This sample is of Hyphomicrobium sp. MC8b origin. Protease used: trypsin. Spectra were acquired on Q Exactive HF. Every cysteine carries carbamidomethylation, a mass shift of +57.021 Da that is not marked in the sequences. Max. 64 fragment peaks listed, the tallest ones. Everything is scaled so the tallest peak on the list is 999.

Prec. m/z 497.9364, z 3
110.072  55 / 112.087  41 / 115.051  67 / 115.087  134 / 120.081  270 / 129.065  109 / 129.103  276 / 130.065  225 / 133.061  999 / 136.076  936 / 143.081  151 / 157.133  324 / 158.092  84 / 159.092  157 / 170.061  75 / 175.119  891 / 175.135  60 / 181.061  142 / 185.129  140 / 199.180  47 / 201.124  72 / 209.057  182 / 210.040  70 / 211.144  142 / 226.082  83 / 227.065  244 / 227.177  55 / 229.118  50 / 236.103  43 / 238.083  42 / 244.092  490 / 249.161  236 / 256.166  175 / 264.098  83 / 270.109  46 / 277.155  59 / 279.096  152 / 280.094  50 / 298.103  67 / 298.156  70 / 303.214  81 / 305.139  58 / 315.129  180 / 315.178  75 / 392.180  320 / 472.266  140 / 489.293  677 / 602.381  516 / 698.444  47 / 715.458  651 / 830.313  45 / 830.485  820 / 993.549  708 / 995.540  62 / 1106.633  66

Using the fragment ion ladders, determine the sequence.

The precursor is at m/z 497.9364, its charge is 3+, and its neutral mass is 1490.787 Da.

y ions, from the C-terminus, starting at water plus a proton (19.018):
y1 175.119: +156.101 = R
y2 303.214: +128.095 = K
y3 489.293: +186.079 = W
y4 602.381: +113.088 = L/I
y5 715.458: +113.077 = L/I
y6 830.485: +115.027 = D
y7 993.549: +163.064 = Y
y8 1106.633: +113.084 = L/I
Taking the last y ion from MH+ leaves 385.16 = a gap, not read here

b ladder, starting at 1.007 for a proton, read from the N-terminus:
b2 244.092: +243.085 = maybe D + Q, or E + N, or G + W; order not shown
b3 315.129: +71.037 = A

Given the precursor mass, the b ion at 315.129 and the y ion at 1106.633 break bonds that are 71.04 apart: A

So far the sequence reads [243.085]AALYDLLWKR, with masses in place of the unread parts. L stands for leucine or isoleucine, which have the same mass.

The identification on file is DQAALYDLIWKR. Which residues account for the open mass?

243.085 Da is DQ, whose residues add up to 243.086.
Peptide mass: 1490.788 Da (calculated).

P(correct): 99%
Labelled peaks:
mz,ion
112.087,Imm-R-NH3
115.087,internal AA-CO
136.076,Imm-Y
143.081,internal AA
157.133,internal AL-CO
158.092,y(1)-NH3
159.092,Imm-W
175.119,y(1)
185.129,internal AL
199.180,internal LI-CO
201.124,internal DL-CO
226.082,b(2)-H2O
227.065,b(2)-NH3
227.177,internal LI
229.118,internal DL
244.092,b(2)
249.161,internal LY-CO
256.166,internal AAL
277.155,internal LY
279.096,internal YD
298.103,b(3)-NH3
303.214,y(2)
315.129,b(3)
315.178,internal WK
392.180,internal LYD
472.266,y(3)-NH3
489.293,y(3)
602.381,y(4)
715.458,y(5)
830.485,y(6)
993.549,y(7)
1106.633,y(8)